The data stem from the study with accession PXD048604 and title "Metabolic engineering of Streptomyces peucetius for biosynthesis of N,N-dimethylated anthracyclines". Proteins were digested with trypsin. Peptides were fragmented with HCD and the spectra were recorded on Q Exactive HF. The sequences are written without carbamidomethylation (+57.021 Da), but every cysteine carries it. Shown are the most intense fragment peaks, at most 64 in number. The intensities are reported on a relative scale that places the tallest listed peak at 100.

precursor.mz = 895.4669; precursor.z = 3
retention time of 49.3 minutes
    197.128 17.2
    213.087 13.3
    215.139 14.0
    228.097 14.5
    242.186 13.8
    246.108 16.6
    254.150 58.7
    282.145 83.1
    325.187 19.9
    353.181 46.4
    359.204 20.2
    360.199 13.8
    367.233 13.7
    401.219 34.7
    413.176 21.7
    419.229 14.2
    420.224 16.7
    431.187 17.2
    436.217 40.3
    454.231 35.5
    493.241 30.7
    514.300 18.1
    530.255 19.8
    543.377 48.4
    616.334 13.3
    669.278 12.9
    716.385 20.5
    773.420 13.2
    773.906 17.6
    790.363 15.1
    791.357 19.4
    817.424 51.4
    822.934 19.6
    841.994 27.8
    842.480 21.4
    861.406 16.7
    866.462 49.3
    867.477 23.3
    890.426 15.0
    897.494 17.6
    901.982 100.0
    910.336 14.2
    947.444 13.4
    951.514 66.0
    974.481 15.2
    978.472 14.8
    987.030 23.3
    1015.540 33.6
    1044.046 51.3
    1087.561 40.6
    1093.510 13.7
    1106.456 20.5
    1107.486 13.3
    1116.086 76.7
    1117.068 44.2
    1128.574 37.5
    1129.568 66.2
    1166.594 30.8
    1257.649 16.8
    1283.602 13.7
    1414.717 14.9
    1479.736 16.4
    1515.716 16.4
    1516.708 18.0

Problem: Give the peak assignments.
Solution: {"y(17)(2+)": 901.982, "b(3)": 282.145, "y(23)(2+)": 1116.086, "y(18)(2+)": 951.514, "a(3)": 254.150, "y(21)(2+)": 1044.046, "y(16)(2+)": 866.462, "y(4)": 543.377, "b(4)": 353.181, "y(22)(2+)": 1087.561, "b(5)-H2O": 436.217, "b(5)": 454.231, "y(20)(2+)": 1015.540, "y(24)(2+)": 1166.594, "b(6)-H2O": 493.241, "y(19)(2+)": 987.030, "y(13)(2+)": 716.385, "a(4)": 325.187, "y(15)(2+)": 822.934, "TGS internal": 246.108, "y(13)-NH3": 1414.717, "TGS-H2O internal": 228.097, "y(14)(2+)": 773.420}

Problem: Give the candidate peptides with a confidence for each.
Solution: (-17.03)-QAVATGSGGAVASVNPYASQAGVDVLRR
Confidence: high
Other candidates: none found

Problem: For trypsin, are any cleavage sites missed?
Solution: 1 altogether: after R27.

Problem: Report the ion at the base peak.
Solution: Ion y(17)(2+) is the peak at m/z 901.982: the last 17 residues (ASVNPYASQAGVDVLRR), charge 2+.